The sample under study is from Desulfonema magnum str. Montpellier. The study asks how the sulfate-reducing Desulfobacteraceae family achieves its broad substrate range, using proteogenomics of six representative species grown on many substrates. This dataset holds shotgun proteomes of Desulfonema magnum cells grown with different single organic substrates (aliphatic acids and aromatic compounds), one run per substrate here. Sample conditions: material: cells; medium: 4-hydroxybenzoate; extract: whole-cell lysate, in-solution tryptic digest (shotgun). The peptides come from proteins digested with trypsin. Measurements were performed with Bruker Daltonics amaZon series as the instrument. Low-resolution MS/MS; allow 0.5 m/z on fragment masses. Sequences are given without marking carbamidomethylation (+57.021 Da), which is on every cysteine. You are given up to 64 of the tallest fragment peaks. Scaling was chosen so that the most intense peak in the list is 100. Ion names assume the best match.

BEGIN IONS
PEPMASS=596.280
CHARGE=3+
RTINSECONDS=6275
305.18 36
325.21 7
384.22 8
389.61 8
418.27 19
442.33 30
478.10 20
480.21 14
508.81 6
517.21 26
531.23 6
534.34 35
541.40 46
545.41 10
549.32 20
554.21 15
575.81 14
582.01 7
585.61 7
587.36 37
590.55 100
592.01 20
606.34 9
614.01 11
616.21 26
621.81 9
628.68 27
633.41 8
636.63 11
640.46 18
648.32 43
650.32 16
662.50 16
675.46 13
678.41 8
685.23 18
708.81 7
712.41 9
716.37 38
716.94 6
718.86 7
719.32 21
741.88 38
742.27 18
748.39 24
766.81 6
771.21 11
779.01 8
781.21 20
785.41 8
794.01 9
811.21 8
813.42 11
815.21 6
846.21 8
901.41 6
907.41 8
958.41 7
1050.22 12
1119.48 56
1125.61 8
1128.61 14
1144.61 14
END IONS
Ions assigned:
y3 305.18
y4 418.27
y5 531.23
y6 662.50
y7 719.32
y9 907.41
y10 2+ 534.34
y12 2+ 636.63
y13 2+ 716.37
b11 1125.61
b12 2+ 628.68
b13 2+ 685.23
b14 2+ 741.88
b15 2+ 785.41
b11-H2O 2+ 554.21
p-H2O 3+ 590.55
Top candidate: GAVQCGFCTSGMILSAK
Certainty: almost certain
Calculated monoisotopic mass: 1785.8212 Da
Intensity explained: 36%
From protein: 4-hydroxybenzoyl-CoA reductase, gamma subunit (hcrC, A0A975BW89)
Residues: 96-112
Organism: Desulfonema magnum
Neutral mass: 1785.818 Da
Residues the ladder does not order: G1-Q4, G6-F7, T9-S10, A16-K17